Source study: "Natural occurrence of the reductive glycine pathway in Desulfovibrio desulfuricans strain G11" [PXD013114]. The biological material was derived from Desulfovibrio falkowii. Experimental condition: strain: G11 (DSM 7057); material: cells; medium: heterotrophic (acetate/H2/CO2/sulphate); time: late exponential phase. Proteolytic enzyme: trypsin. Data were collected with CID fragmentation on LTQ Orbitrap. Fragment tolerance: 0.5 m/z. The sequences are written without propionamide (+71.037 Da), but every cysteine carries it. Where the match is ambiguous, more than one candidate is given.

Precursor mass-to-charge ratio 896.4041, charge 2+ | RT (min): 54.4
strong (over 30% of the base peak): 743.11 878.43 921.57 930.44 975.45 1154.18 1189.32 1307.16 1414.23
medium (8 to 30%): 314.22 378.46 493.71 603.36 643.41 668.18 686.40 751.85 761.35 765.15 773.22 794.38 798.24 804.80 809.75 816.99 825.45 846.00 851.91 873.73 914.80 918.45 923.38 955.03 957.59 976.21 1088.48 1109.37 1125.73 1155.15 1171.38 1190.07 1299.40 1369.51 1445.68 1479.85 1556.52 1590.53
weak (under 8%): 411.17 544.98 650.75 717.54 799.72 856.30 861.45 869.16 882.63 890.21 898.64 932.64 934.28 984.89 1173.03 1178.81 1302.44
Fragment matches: y11++ 544.98 | b5+ 603.36 | b6-H2O+ 686.40 | y15++ 751.85 | b8-H2O+ 856.30 | y8+ 861.45 | y9+ 918.45 | y10+ 975.45 | y11+ 1088.48 | y12-H2O+ 1171.38 | y12+ 1189.32 | b13+ 1299.40 | y13+ 1302.44
Peptide matches:
  CDSLITLGGGSSHDCGK - 0.99
Calculated mass: 1790.7927 Da | Intensity explained: 26% | Cleavages seen: 8 of 16 | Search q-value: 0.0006 | Protein match: Iron-containing alcohol dehydrogenase (Defa_02480, A0ABQ0E565) | Position in protein: 99-115 | Taxon: Desulfovibrio falkowii | Observed mass: 1790.794 Da | Residues the ladder does not order: C1-D2, S3-L4, G10-H13, D14-K17